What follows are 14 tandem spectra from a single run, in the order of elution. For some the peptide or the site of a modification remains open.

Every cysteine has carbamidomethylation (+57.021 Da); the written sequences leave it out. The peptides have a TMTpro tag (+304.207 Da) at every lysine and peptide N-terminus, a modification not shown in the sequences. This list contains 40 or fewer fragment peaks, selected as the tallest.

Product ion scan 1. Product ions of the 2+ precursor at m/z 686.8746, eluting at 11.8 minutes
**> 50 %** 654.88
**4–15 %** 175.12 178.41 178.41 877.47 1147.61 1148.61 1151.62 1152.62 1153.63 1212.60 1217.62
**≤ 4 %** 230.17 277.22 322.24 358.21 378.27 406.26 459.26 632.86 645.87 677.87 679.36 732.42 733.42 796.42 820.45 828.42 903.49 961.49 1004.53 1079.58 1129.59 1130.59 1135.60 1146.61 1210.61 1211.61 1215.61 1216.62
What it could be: {"TM[+15.9949]SGVTTSLR": "90%"}
Marked peaks: 654.88 -> parent-CH4SO^2, 175.12 -> y1, 903.49 -> y9-CH4SO, 733.42 -> y7, 677.87 -> parent-H2O^2, 378.27 -> a1, 732.42 -> b5-CH4SO, 406.26 -> b1, 820.45 -> y8, 796.42 -> b5, 459.26 -> y4-NH3, 358.21 -> y3-NH3

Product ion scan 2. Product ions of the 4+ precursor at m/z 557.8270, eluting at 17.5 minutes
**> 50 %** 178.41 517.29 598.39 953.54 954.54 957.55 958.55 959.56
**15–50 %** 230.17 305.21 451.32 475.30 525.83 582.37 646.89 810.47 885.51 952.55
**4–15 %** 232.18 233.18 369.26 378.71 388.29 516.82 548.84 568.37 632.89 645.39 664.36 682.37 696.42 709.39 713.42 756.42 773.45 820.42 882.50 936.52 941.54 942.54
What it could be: {"KPDTIEVQQ[-17.0265]M[+15.9949]K": "40%", "KPDTIEVQ[-17.0265]QM[+15.9949]K": "35%"}
Marked peaks, assuming the first: 646.89 -> b6^2, 451.32 -> y1, 525.83 -> b4^2, 582.37 -> b5^2, 305.21 -> intact tag, 475.30 -> b3^2, 369.26 -> b1^2, 936.52 -> y5, 516.82 -> b4-H2O^2, 820.42 -> y4-NH3, 709.39 -> y3, 696.42 -> b7^2, 645.39 -> y3-CH4SO, 773.45 -> y4-CH4SO

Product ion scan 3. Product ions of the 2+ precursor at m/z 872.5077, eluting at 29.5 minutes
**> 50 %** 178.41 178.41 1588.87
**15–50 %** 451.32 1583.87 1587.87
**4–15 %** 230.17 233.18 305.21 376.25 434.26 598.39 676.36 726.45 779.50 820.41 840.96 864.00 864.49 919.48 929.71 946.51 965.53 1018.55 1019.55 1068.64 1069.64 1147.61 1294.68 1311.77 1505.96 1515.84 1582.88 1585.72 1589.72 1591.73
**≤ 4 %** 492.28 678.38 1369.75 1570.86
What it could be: {"AGQDGSVVQFK": "90%"}
Marked peaks: 451.32 -> y1, 676.36 -> b4, 376.25 -> b1, 726.45 -> y3, 919.48 -> b7, 305.21 -> intact tag, 1018.55 -> b8, 598.39 -> y2, 1069.64 -> y7 13C, 820.41 -> b6, 1068.64 -> y7

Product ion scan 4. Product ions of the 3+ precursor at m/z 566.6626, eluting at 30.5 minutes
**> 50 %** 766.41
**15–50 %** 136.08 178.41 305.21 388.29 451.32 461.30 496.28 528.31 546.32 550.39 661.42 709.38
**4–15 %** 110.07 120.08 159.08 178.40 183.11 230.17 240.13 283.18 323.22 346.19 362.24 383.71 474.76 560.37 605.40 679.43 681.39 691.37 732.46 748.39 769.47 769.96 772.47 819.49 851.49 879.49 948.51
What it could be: {"GPSYGLS[-18.0106]AEVK": "70%", "GPSYGLSAE[-18.0106]VK": "15%"}
Marked peaks, assuming the first: 766.41 -> b5, 546.32 -> b3, 451.32 -> y1, 136.08 -> immonium Y, 661.42 -> y3-H2O, 305.21 -> intact tag, 709.38 -> b4, 528.31 -> b3-H2O, 550.39 -> y2, 819.49 -> y5, 362.24 -> b1, 879.49 -> b6, 681.39 -> a4, 240.13 -> int GLS[-18.0106], 732.46 -> y4-H2O, 679.43 -> y3, 851.49 -> a6, 183.11 -> int LS[-18.0106], 691.37 -> b4-H2O, 948.51 -> b7, 748.39 -> b5-H2O

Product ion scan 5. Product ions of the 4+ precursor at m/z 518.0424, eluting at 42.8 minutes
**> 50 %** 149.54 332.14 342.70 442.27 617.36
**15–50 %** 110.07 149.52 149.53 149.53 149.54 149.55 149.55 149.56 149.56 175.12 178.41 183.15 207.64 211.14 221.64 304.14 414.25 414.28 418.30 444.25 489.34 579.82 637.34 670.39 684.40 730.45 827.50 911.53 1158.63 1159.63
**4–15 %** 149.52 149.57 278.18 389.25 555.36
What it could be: {"HLEINPD[-18.0106]HPIVETLR": "85%"}
Marked peaks: 442.27 -> b1, 617.36 -> y5, 342.70 -> b3^2, 332.14 -> int PD[-18.0106]H, 183.15 -> int PI-CO, 730.45 -> y6, 827.50 -> y7, 684.40 -> b3, 579.82 -> y10^2, 221.64 -> b1^2, 911.53 -> b5, 414.28 -> a1, 414.25 -> y7^2, 175.12 -> y1, 1159.63 -> y10 13C, 110.07 -> immonium H, 211.14 -> int PI, 1158.63 -> y10, 555.36 -> b2, 278.18 -> b2^2, 389.25 -> y3

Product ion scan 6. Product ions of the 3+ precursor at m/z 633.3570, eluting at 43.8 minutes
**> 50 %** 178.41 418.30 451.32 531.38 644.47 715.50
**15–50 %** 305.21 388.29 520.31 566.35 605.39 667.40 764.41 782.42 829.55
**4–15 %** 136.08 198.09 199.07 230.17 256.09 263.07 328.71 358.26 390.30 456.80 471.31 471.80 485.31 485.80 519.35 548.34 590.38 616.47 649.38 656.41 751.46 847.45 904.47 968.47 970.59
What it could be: {"ILIANT[-18.0106]GM[+15.9949]DTDK": "85%"}
Marked peaks: 531.38 -> b2, 644.47 -> b3, 715.50 -> b4, 451.32 -> y1, 418.30 -> b1, 566.35 -> y2, 305.21 -> intact tag, 764.41 -> y4-H2O, 829.55 -> b5, 782.42 -> y4, 667.40 -> y3, 649.38 -> y3-H2O, 390.30 -> a1, 263.07 -> int M[+15.9949]D, 548.34 -> y2-H2O, 616.47 -> a3, 968.47 -> y6-H2O, 198.09 -> int NT[-18.0106]

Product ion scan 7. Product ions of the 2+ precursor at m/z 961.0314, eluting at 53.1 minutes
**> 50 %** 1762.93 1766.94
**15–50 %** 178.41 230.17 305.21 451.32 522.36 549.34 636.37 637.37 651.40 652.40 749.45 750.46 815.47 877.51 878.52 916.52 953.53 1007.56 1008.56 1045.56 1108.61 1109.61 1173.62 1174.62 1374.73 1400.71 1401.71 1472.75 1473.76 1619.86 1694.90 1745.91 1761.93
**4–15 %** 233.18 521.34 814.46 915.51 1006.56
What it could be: {"PFSLQETYEAK": "99%"}
Marked peaks: 451.32 -> y1, 522.36 -> y2, 305.21 -> intact tag, 636.37 -> b3, 549.34 -> b2, 651.40 -> y3, 749.45 -> b4, 877.51 -> b5, 1006.56 -> b6, 915.51 -> y5, 521.34 -> a2, 814.46 -> y4

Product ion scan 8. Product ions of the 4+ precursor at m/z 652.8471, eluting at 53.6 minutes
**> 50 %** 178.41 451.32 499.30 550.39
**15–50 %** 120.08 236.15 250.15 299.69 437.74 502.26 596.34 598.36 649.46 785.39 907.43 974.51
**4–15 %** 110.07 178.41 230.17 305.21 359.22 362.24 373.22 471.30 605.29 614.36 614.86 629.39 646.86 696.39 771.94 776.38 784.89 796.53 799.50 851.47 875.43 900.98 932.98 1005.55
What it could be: {"GHVFEESQVAGTPM[+15.9949]FVVK plus a sodium ion in place of a proton (+21.982 Da), site not determined": "90%"}
Marked peaks: 499.30 -> b2, 550.39 -> y2, 451.32 -> y1, 250.15 -> b2^2, 120.08 -> immonium F, 299.69 -> b3^2, 598.36 -> b3, 437.74 -> b5^2, 649.46 -> y3, 362.24 -> b1, 373.22 -> b4^2, 305.21 -> intact tag, 784.89 -> b12^2, 796.53 -> y4, 471.30 -> a2, 110.07 -> immonium H

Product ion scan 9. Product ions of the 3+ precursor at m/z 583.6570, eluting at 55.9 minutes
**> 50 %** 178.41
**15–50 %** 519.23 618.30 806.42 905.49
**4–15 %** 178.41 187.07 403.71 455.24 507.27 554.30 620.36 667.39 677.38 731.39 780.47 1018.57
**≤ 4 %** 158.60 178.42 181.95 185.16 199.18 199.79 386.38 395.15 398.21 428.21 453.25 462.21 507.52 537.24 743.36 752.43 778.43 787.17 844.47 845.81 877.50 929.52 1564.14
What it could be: {"SDIGEVILVGGM[+15.9949]T[-18.0106]R": "85%"}
Marked peaks: 806.42 -> b5, 905.49 -> b6, 519.23 -> y5, 618.30 -> y6, 455.24 -> y5-CH4SO, 554.30 -> y6-CH4SO, 731.39 -> y7, 667.39 -> y7-CH4SO, 677.38 -> b4, 620.36 -> b3, 507.27 -> b2, 780.47 -> y8-CH4SO, 1018.57 -> b7, 187.07 -> int GE, 778.43 -> a5, 844.47 -> y8, 877.50 -> a6, 462.21 -> y4, 398.21 -> y4-CH4SO

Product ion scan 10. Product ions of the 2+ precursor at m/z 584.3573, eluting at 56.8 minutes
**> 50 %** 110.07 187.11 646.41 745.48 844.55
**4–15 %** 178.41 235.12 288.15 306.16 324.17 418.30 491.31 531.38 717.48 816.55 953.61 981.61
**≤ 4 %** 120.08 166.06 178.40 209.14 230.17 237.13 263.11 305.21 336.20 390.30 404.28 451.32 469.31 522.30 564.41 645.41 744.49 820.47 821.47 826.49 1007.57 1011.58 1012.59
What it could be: {"LLDVVHPA": "99%"}
Marked peaks: 844.55 -> b5, 745.48 -> b4, 110.07 -> immonium H, 646.41 -> b3, 187.11 -> y2, 418.30 -> b1, 324.17 -> y3, 306.16 -> y3-H2O, 816.55 -> a5, 717.48 -> a4, 531.38 -> b2, 235.12 -> int HP, 491.31 -> b6^2, 981.61 -> b6, 953.61 -> a6, 336.20 -> int VVH, 390.30 -> a1, 237.13 -> int VH, 305.21 -> intact tag, 522.30 -> y5, 209.14 -> int VH-CO

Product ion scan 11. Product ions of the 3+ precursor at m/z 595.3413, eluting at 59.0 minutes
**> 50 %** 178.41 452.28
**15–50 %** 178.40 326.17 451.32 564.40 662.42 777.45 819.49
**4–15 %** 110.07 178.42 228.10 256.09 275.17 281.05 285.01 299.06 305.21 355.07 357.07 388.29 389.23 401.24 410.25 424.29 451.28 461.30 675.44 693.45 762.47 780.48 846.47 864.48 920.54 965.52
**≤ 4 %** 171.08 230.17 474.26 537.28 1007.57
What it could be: unknown

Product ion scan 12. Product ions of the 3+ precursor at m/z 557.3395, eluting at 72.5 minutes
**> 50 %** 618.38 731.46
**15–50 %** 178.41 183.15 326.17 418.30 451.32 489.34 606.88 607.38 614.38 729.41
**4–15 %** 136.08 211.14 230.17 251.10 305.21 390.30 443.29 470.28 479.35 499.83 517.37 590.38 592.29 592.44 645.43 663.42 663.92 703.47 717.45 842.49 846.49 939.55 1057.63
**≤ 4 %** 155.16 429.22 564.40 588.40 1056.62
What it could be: {"IAELPLDYK": "99%"}
Marked peaks: 618.38 -> b3, 731.46 -> b4, 451.32 -> y1, 729.41 -> y3, 614.38 -> y2, 326.17 -> int PLD, 183.15 -> int LP-CO, 418.30 -> b1, 489.34 -> b2, 842.49 -> y4, 136.08 -> immonium Y, 703.47 -> a4, 211.14 -> int LP, 305.21 -> intact tag, 590.38 -> a3, 390.30 -> a1, 470.28 -> y5^2, 939.55 -> y5, 1057.63 -> b7 13C, 1056.62 -> b7

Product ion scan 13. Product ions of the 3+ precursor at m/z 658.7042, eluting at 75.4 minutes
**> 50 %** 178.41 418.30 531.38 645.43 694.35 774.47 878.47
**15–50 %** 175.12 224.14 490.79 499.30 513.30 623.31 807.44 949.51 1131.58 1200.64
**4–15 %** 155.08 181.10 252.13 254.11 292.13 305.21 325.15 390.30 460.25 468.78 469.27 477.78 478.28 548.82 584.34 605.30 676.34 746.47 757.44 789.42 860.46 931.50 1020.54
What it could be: {"IINEPT[-18.0106]AAAIAYGLDR": "90%"}
Marked peaks: 774.47 -> b4, 418.30 -> b1, 645.43 -> b3, 694.35 -> y6, 878.47 -> y8, 531.38 -> b2, 949.51 -> y9, 807.44 -> y7, 175.12 -> y1, 1200.64 -> y12, 623.31 -> y5, 746.47 -> a4, 390.30 -> a1, 460.25 -> y4, 181.10 -> int PT[-18.0106], 757.44 -> b4-NH3, 676.34 -> y6-H2O, 605.30 -> y5-H2O, 252.13 -> int PT[-18.0106]A, 931.50 -> y9-H2O, 860.46 -> y8-H2O, 1020.54 -> y10, 305.21 -> intact tag, 789.42 -> y7-H2O, 155.08 -> int T[-18.0106]A, 292.13 -> int AYG

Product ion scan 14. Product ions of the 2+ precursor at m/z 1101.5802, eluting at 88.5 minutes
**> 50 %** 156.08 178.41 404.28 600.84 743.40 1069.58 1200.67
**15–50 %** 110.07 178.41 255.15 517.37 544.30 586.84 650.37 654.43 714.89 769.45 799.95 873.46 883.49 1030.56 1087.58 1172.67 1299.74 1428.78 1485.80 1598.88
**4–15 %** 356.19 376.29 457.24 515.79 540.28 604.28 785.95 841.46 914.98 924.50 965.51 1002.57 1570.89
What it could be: {"VIHDNFGIVEGLM[+15.9949]TTVH": "99%"}
Marked peaks: 156.08 -> y1, 404.28 -> b1, 743.40 -> b11^2, 600.84 -> b8^2, 1200.67 -> b8, 1069.58 -> b7-H2O, 517.37 -> b2, 1299.74 -> b9, 769.45 -> b4, 1428.78 -> b10, 714.89 -> b10^2, 650.37 -> b9^2, 1087.58 -> b7, 1598.88 -> b12, 255.15 -> y2, 883.49 -> b5, 799.95 -> b12^2, 110.07 -> immonium H, 654.43 -> b3, 1485.80 -> b11, 873.46 -> b13^2, 1030.56 -> b6, 1172.67 -> a8, 457.24 -> y4, 376.29 -> a1, 356.19 -> y3, 914.98 -> b14-H2O^2, 1570.89 -> a12, 540.28 -> y5-CH4SO, 604.28 -> y5, 1002.57 -> a6, 965.51 -> b15-H2O^2

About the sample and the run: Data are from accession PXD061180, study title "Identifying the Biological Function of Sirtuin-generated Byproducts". The sample originates from Homo sapiens. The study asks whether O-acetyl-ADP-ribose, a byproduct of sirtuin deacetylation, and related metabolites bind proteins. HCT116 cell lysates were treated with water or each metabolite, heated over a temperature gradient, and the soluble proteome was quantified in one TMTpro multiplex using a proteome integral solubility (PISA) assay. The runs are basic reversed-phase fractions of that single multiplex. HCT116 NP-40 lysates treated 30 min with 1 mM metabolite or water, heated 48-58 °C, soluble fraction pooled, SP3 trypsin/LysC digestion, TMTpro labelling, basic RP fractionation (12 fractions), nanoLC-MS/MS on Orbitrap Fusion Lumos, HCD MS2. Sample conditions: strain: HCT116; material: cell lysate; extract: soluble fraction after 48-58 °C heat gradient; multiplexed treatments: water control, O-acetyl-ADP-ribose, ADP-ribose, nicotinamide, NAD, AMP (1 mM each). The digest was prepared with trypsin. Acquisition details: instrument Orbitrap Fusion Lumos, fragmentation HCD.